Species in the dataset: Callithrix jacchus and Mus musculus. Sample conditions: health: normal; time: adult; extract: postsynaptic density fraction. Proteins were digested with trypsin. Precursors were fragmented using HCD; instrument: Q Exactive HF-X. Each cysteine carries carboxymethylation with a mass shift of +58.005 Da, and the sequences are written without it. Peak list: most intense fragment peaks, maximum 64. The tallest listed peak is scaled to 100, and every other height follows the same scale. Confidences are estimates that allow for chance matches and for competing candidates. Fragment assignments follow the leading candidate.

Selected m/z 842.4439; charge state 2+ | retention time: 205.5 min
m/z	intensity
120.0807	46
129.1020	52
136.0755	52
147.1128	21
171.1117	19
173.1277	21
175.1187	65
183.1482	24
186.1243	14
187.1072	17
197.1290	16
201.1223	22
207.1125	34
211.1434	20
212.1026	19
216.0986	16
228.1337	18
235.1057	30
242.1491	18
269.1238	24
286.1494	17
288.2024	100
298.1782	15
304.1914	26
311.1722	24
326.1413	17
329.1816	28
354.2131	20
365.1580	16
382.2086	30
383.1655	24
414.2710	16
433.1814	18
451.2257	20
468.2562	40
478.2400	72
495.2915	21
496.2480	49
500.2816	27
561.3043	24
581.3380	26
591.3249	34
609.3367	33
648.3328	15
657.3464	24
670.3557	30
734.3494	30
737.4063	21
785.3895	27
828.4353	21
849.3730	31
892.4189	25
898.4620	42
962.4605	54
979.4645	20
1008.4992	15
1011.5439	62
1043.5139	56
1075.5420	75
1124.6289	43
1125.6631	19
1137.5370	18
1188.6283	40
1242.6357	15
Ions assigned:
ion	m/z
y1+	175.1187
y2+	288.2024
y4+	500.2816
y6+	734.3494
y7+	849.3730
y8+	962.4605
y9+	1075.5420
y10+	1188.6283
b3+	212.1026
b4+	269.1238
b5+	326.1413
b6+	383.1655
b7+	496.2480
b8+	609.3367
y8-CH4SO+	898.4620
y9-CH4SO+	1011.5439
y10-CH4SO+	1124.6289
b6-H2O+	365.1580
b7-H2O+	478.2400
b8-H2O+	591.3249
a7+	468.2562
a8+	581.3380
int GGL	228.1337
int PGGGL	382.2086
int PGGGLI	495.2915
Sequence: GGPGGGLIIIDSM[Oxidation]PDIR (firm, 99%)
Formula: C72H122N20O24S | Error: +4.2 ppm | Matched intensity: 51% | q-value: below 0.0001 | Precursor neutral mass: 1682.873 Da | Stretches of unproven order: G1-P3, S12-M13, P14-D15